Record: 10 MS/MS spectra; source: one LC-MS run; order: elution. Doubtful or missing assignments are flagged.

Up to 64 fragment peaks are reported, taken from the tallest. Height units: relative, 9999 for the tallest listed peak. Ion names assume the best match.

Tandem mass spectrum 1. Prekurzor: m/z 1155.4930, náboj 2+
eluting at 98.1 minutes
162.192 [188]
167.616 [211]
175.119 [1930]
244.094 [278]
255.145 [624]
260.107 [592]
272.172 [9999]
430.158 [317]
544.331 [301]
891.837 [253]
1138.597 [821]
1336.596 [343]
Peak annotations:
ion	m/z
y1	175.119
int. NE	244.094
y2-NH3	255.145
b2	260.107
y2	272.172
int. ADNE	430.158
y13	1336.596
Best hit: MQADNELN[Deamidated]GTGSFAPSNMGDPR - low, 45%; or MQADN[Deamidated]ELNGTGSFAPSNMGDPR - very low, 15%; or none of these - low, 40%
Measured neutral mass: 2308.971 Da

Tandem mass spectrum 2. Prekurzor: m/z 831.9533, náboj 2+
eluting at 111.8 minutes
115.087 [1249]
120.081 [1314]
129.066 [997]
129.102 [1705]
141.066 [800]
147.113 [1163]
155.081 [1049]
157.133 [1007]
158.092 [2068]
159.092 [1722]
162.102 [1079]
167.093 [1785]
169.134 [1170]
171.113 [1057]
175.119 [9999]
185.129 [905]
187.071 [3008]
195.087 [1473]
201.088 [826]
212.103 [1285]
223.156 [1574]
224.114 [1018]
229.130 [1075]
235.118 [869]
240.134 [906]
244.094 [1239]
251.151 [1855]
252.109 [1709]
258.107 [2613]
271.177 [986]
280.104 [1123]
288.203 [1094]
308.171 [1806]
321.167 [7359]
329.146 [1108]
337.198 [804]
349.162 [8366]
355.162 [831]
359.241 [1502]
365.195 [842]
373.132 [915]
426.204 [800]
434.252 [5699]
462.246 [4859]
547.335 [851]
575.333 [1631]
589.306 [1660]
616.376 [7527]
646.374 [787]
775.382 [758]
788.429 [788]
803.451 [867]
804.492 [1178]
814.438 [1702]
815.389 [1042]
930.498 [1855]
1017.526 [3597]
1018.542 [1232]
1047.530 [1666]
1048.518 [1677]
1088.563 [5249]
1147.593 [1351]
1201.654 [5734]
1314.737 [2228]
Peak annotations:
ion	m/z
int. GA	129.066
b2	155.081
int. LA-CO	157.133
y1-NH3	158.092
int. GH-CO	167.093
int. VA	171.113
y1	175.119
int. LA	185.129
int. AD	187.071
int. GH	195.087
b3	212.103
int. HL-CO	223.156
int. ADG	244.094
int. HL	251.151
int. GGH	252.109
int. AAD	258.107
y2-NH3	271.177
y2	288.203
int. GHL	308.171
a4	321.167
b4	349.162
y3	359.241
int. GGHL	365.195
a5	434.252
b5	462.246
a6	547.335
b6	575.333
y6	616.376
b7	646.374
y10	930.498
y11	1017.526
b12	1047.530
y12	1088.563
y13	1201.654
y14	1314.737
Best hit: PGGHLLASGAADGTVALR - high, 99%
Modified residues: none
Precursor error: +4.3 ppm
Measured neutral mass: 1661.892 Da

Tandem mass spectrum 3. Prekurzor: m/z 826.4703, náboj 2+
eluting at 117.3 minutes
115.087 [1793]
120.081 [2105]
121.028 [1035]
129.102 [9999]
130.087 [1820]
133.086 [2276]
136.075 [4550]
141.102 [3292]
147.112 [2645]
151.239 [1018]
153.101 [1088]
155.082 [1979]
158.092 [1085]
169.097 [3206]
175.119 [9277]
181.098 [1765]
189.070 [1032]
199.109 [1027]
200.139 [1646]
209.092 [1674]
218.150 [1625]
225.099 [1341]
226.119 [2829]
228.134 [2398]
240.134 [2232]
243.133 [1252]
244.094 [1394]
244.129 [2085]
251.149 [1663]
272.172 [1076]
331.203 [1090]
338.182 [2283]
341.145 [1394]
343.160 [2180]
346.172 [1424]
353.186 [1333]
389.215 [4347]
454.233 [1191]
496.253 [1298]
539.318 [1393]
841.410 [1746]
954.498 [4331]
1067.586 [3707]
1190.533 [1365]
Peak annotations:
ion	m/z
y1-NH3	158.092
y1	175.119
b2-H2O	226.119
b2	244.129
int. LSH	338.182
int. DIN	343.160
y3	389.215
b4-NH3	454.233
y7	841.410
y8	954.498
y9	1067.586
Best hit: KDINLILSHIDVDR picked at isotope +1 - fairly high, 90%
Modified residues: none
Measured neutral mass: 1650.926 Da (M+1 peak)

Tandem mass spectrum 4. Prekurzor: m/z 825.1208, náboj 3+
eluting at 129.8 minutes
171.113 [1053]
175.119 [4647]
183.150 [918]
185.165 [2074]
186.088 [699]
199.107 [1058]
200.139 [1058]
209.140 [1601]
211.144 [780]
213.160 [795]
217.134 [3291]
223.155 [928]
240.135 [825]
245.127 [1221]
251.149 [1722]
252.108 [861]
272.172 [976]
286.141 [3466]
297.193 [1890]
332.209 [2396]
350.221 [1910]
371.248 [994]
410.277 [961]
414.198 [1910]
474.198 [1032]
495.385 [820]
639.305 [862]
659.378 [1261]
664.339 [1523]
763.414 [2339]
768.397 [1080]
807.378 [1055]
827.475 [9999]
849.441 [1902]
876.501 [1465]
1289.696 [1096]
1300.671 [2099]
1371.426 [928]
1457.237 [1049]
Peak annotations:
ion	m/z
int. GL	171.113
y1	175.119
int. LP-CO	183.150
int. VL-CO	185.165
int. AN	186.088
int. AK	200.139
int. LP	211.144
int. VL	213.160
int. PF-CO	217.134
int. IH-CO	223.155
int. PF	245.127
int. IH	251.149
b3	286.141
int. PAK	297.193
int. IHV	350.221
int. LPAK	410.277
b4	414.198
int. PFND	474.198
y6	659.378
b6	664.339
b7	763.414
y8	827.475
b8	876.501
y12	1300.671
Best hit: DGLQIHVLPAKPFNDPASANVIR picked at isotope +1 - fairly high, 90%
Modified residues: none
Measured neutral mass: 2472.341 Da (M+1 peak)

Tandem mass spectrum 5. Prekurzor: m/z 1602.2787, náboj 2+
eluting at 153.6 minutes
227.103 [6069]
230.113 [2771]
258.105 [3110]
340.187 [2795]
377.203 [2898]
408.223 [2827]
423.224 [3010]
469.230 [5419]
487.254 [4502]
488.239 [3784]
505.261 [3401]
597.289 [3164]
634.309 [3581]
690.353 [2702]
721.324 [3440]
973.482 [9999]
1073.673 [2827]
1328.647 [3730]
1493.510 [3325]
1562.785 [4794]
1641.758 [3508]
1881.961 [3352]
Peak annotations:
ion	m/z
int. PEL	340.187
y3	377.203
int. PELE	469.230
y4-H2O	487.254
y4-NH3	488.239
y4	505.261
int. PELEQ	597.289
y5	634.309
b5	721.324
y8	973.482
Best hit: KWENYSSGEELFGLPVTQYPELEQTEK picked at isotope +2 - very low, 35%; or KWEN[Deamidated]YSSGEELFGLPVTQYPELEQTEK picked at isotope +1 - very low, 20%; or none of these - low, 45%
A deamidated peptide is hard to tell from a heavier isotope of the unmodified one.
Measured neutral mass: 3202.543 Da (M+2 peak)

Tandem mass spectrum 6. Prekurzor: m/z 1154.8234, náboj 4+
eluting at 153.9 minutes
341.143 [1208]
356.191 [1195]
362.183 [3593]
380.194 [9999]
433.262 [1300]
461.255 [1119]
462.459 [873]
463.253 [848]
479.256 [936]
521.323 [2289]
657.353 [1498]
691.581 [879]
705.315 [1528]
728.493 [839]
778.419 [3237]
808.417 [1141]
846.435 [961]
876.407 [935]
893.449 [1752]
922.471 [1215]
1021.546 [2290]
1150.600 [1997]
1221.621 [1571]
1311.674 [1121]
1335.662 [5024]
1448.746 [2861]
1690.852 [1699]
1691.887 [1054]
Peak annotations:
ion	m/z
int. PNE	341.143
int. QLN	356.191
b3-H2O	362.183
b3	380.194
y3-NH3	433.262
b4-H2O	461.255
b4	479.256
y4	521.323
b6-H2O	705.315
y6	778.419
y7	893.449
y8	1021.546
y9	1150.600
y10	1221.621
y22^2	1311.674
y11	1335.662
y12	1448.746
y14	1690.852
Best hit: EHLVEDLETGSSPNEFHAYTIALEQLNQINAEKDQEAFKR picked at isotope +2 - medium, 75%; or EHLVEDLETGSSPN[Deamidated]EFHAYTIALEQLNQINAEKDQEAFKR picked at isotope +1 - very low, 10%; or none of these - very low, 15%
A deamidated peptide is hard to tell from a heavier isotope of the unmodified one.
Measured neutral mass: 4615.264 Da (M+2 peak)

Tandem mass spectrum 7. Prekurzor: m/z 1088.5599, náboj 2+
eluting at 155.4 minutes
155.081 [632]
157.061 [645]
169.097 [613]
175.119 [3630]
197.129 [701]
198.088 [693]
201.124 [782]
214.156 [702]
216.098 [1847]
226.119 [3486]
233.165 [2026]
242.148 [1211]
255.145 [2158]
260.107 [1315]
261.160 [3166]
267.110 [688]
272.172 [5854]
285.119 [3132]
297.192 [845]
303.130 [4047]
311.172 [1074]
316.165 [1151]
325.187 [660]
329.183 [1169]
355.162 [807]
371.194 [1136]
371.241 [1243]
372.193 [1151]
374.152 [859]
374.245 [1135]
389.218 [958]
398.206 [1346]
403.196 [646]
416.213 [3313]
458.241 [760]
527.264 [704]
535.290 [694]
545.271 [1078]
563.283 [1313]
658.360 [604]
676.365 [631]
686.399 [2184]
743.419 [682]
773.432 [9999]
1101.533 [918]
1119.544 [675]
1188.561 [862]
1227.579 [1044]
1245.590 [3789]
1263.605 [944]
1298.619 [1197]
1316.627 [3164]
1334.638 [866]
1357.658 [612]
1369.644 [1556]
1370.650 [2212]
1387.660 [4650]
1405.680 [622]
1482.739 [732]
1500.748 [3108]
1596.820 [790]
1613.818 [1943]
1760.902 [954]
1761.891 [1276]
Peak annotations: no ion series assigned
Best hit: no reliable match
Measured neutral mass: 2175.105 Da

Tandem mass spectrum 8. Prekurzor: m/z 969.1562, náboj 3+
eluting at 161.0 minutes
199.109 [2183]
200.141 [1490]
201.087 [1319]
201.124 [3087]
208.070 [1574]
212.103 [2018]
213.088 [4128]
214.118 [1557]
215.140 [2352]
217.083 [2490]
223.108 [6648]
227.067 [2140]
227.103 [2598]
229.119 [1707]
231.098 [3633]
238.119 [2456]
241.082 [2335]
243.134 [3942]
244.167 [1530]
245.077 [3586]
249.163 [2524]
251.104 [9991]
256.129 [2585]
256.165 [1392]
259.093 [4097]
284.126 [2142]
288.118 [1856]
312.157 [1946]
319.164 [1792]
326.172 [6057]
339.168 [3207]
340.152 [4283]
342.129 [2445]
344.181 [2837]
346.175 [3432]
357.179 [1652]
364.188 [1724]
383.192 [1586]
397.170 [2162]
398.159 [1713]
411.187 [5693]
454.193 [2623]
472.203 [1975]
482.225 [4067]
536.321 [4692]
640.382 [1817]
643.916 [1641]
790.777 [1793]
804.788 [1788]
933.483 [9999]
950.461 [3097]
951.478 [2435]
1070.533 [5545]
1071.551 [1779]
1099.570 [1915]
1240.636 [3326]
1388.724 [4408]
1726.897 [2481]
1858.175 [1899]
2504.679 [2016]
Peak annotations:
ion	m/z
a2	223.108
int. PGT-H2O	238.119
b2	251.104
int. PGT	256.129
int. GTE	288.118
int. IET-H2O	326.172
int. IET	344.181
b3-H2O	346.175
b3	364.188
int. PGTES	472.203
y4	536.321
y8	933.483
y9	1070.533
y11	1240.636
y15	1726.897
Best hit: SYIETLPGTESPEIFGLHPNADITFR picked at isotope +1 - fairly high, 90%
Modified residues: none
Measured neutral mass: 2904.447 Da (M+1 peak)

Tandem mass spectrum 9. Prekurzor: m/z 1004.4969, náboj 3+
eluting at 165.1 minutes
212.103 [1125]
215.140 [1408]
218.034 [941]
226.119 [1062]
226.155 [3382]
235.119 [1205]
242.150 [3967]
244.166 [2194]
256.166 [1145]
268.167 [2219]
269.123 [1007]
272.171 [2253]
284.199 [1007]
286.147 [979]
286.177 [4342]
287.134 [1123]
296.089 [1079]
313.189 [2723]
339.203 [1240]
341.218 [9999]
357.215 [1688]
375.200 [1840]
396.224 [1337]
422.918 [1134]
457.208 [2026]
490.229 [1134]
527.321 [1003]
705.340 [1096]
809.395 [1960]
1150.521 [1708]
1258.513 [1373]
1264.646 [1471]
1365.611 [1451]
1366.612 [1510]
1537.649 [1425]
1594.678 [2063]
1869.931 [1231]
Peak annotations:
ion	m/z
int. ALG	242.150
int. ALA	256.166
b3-H2O	268.167
int. LGI	284.199
b3	286.177
y2-NH3	287.134
int. QAL	313.189
b4-H2O	339.203
b4	357.215
y3	375.200
y4	490.229
b6	527.321
y7-CH4SO	809.395
y10-CH4SO	1150.521
y13-CH4SO	1365.611
y13-CH4SO M+1	1366.612
y15-CH4SO	1537.649
y16-CH4SO	1594.678
Best hit: TALALGIAAVASQALGGDGASPEDVHM[Oxidation]DAER picked at isotope +2 - low, 50%; or TALALGIAAVASQ[Deamidated]ALGGDGASPEDVHM[Oxidation]DAER picked at isotope +1 - very low, 10%; or none of these - low, 40%
A deamidated peptide is hard to tell from a heavier isotope of the unmodified one.
Measured neutral mass: 3010.469 Da (M+2 peak)

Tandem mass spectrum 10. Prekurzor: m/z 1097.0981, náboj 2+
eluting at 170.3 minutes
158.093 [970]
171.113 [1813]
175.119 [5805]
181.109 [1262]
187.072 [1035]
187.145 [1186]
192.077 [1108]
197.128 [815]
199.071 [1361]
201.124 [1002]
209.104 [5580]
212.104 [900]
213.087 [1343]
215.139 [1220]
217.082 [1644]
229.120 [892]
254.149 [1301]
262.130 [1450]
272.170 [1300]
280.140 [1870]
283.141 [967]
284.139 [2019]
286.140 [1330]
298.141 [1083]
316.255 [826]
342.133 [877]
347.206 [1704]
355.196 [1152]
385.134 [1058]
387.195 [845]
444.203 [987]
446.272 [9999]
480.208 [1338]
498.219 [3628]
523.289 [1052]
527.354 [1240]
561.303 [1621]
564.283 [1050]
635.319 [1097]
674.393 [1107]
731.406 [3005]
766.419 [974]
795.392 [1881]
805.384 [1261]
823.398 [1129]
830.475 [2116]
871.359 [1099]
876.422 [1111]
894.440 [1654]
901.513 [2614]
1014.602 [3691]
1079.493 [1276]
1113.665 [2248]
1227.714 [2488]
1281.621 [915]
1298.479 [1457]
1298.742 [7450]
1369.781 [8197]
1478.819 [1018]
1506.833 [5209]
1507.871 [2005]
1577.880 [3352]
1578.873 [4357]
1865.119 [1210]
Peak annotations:
ion	m/z
y1-NH3	158.093
int. GL	171.113
y1	175.119
int. AH-CO	181.109
b2	187.072
int. DT-H2O	199.071
int. TV	201.124
int. AH	209.104
int. DT	217.082
int. LD	229.120
int. AHA	280.140
int. GLD	286.140
y3	347.206
y4	446.272
b5-H2O	498.219
y5	561.303
y6	674.393
y7	731.406
b8-H2O	805.384
b8	823.398
y8	830.475
b9-H2O	876.422
b9	894.440
y9	901.513
y10	1014.602
b11	1079.493
y11	1113.665
y12	1227.714
y13	1298.742
y14	1369.781
y15	1506.833
y16	1577.880
y16 M+1	1578.873
Best hit: EGLDTVAHAANVLAVGLDVATR picked at isotope +1 - high, 99%
Modified residues: none
Measured neutral mass: 2192.182 Da (M+1 peak)

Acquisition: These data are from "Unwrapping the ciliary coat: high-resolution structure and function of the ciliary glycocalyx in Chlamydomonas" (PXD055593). The sample was prepared from Chlamydomonas reinhardtii. Recorded for this sample: strain: M32; genotype: wild type; material: isolated cilia. Digestion was done with trypsin. MS/MS on Q Exactive HF, fragmentation by HCD.